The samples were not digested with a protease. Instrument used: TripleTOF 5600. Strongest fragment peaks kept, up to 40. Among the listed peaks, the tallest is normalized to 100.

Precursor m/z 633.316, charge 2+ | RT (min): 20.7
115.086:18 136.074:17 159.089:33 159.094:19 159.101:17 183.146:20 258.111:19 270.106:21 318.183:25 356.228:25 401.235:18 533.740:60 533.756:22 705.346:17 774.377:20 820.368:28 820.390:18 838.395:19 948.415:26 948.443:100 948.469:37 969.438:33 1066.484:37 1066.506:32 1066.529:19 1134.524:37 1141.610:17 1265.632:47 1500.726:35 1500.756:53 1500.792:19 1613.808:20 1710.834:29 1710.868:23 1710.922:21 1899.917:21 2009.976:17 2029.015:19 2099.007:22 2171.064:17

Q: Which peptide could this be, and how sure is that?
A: KQVGYEDQWL
ID confidence: 0.99

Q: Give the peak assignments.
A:
136.074 → imm(Y)
159.094 → imm(W)
318.183 → y2
356.228 → b3
705.346 → b6
820.390 → b7
948.443 → b8
1134.524 → b9

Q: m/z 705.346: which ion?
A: At m/z 705.346: b6, corresponding to the first 6 residues (KQVGYE), charge 1+.

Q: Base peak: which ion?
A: You are looking at b8 at m/z 948.443, which corresponds to the first 8 residues (KQVGYEDQ), charge 1+.

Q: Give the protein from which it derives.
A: Multifunctional procollagen lysine hydroxylase and glycosyltransferase LH3 (PLOD3, O60568), residues 615 to 624.